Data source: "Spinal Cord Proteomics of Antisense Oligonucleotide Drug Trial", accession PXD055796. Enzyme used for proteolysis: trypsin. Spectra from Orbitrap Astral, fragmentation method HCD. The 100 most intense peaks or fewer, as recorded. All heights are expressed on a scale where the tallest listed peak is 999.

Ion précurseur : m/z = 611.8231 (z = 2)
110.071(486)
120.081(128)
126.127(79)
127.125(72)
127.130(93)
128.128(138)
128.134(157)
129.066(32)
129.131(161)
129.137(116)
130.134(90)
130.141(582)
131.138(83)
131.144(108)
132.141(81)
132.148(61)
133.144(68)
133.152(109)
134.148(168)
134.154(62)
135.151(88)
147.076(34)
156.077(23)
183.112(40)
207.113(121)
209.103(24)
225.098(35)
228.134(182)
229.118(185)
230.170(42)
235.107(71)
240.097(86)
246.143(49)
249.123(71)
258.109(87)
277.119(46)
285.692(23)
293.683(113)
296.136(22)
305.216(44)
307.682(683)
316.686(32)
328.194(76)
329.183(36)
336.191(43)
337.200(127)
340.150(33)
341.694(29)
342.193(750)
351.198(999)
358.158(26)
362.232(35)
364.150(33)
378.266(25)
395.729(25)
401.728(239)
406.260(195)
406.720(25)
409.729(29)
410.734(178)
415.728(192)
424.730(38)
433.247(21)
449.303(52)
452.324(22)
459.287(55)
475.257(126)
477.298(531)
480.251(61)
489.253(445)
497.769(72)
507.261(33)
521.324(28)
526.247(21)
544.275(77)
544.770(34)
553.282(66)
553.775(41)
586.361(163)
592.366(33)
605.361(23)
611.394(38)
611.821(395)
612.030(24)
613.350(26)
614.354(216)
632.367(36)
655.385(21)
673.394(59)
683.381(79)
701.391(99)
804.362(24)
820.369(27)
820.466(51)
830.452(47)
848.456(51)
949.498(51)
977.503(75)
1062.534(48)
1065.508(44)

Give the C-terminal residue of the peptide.
V (valine).

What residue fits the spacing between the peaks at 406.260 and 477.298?
Gap 71.038: alanine (A), residue mass 71.037.

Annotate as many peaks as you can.
110.071 imm(H), 120.081 imm(F), 126.127 reporter, 127.125 reporter, 127.130 reporter, 128.128 reporter, 128.134 reporter, 129.131 reporter, 129.137 reporter, 130.134 reporter, 130.141 reporter, 131.138 reporter, 131.144 reporter, 132.141 reporter, 132.148 reporter, 133.144 reporter, 133.152 reporter, 134.148 reporter, 134.154 reporter, 135.151 reporter, 207.113 internal SF-CO, 209.103 internal AH, 225.098 internal HS, 228.134 y_2-H2O, 229.118 y_2-NH3, 235.107 internal SF, 240.097 internal EQ-H2O, 246.143 y_2, 249.123 internal FE-CO, 258.109 internal EQ, 277.119 internal FE, 296.136 internal AHS, 305.216 intact tag, 342.193 b_4-H2O++, 351.198 b_4++, 358.158 y_3-NH3, 364.150 internal SFE, 378.266 a_1, 406.260 b_1, 415.728 b_5-H2O++, 424.730 b_5++, 449.303 a_2, 459.287 b_2-H2O, 477.298 b_2, 480.251 b_6-H2O++, 489.253 b_6++, 544.275 b_7-H2O++, 553.282 b_7++, 586.361 a_3, 611.821 precursor++, 614.354 b_3, 673.394 a_4, 683.381 b_4-H2O, 701.391 b_4, 820.466 a_5, 830.452 b_5-H2O, 848.456 b_5, 949.498 a_6, 977.503 b_6

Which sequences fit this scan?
{"[TMTpro]-TAHSFEQV": 0.99}

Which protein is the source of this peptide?
Serine/threonine-protein kinase DCLK1 (DCLK1, O15075), residues 209 to 216 (shared; other genes: 2).

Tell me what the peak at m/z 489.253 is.
Ion b_6++ is the peak at m/z 489.253: the first 6 residues (TAHSFE), charge 2+.

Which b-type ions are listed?
b1, b2, b3, b4, b5, b6 and b7.